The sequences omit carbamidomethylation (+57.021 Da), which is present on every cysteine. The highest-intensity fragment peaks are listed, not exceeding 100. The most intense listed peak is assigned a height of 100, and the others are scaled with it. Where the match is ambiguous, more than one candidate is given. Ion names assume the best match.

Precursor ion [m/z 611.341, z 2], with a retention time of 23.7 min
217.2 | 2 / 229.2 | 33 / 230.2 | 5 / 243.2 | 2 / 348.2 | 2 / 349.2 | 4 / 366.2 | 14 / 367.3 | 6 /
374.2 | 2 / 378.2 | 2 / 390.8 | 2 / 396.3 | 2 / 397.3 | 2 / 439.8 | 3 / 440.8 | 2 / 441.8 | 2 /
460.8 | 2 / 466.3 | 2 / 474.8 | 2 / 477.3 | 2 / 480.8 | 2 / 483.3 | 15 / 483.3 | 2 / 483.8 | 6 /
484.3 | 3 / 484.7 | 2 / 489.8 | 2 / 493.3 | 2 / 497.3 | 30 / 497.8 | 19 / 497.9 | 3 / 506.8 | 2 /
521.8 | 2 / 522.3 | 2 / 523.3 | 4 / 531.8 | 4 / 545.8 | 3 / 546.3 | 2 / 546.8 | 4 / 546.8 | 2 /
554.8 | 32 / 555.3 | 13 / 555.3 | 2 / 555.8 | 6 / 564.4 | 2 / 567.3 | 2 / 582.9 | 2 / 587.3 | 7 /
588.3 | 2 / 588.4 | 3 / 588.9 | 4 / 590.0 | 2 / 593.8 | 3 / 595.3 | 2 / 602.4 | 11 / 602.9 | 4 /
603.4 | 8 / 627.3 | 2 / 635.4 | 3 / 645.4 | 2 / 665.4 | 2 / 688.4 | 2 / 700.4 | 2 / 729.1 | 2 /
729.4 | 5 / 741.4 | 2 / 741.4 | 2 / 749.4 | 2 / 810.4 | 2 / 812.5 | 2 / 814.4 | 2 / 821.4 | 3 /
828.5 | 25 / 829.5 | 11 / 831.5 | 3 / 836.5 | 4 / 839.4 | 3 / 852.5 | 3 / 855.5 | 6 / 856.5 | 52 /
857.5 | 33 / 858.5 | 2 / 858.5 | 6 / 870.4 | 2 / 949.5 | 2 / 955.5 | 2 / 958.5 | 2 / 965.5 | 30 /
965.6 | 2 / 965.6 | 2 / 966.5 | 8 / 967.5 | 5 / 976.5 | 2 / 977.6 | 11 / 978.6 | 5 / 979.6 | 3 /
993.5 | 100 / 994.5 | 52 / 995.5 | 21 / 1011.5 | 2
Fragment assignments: 229.2 -> y2; 366.2 -> y3; 635.4 -> y6; 977.6 -> y9; 554.8 -> y10++; 587.3 -> b5; 700.4 -> b6; 856.5 -> b8; 993.5 -> b9; 497.3 -> b9++; 839.4 -> b8-NH3; 976.5 -> b9-NH3; 729.4 -> a7; 828.5 -> a8; 965.5 -> a9; 602.4 -> precursor-H2O++; 588.3 -> b5 iso1; 857.5 -> b8 iso1; 978.6 -> y9 iso1; 994.5 -> b9 iso1
Candidate peptides:
1. LMGERLGVHPL | 99%
Modified residues: none; Bonds covered: 6 of 10; Protein's organism: Homo sapiens

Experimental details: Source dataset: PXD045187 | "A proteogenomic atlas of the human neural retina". The specimen is from Homo sapiens. Proteogenomic atlas of the healthy human neural retina, combining long-read RNA sequencing, whole-genome sequencing and shotgun proteomics to find novel transcript and protein isoforms. Neural retina from three donors without visual impairment was digested with several proteases to maximise coverage and searched against a custom database of predicted novel open reading frames. Sample conditions: material: neural retina; clinical group: healthy (no visual impairment). The digesting enzyme was chymotrypsin. Measured on timsTOF Pro 2. Fragment m/z values are accurate only to about 0.5.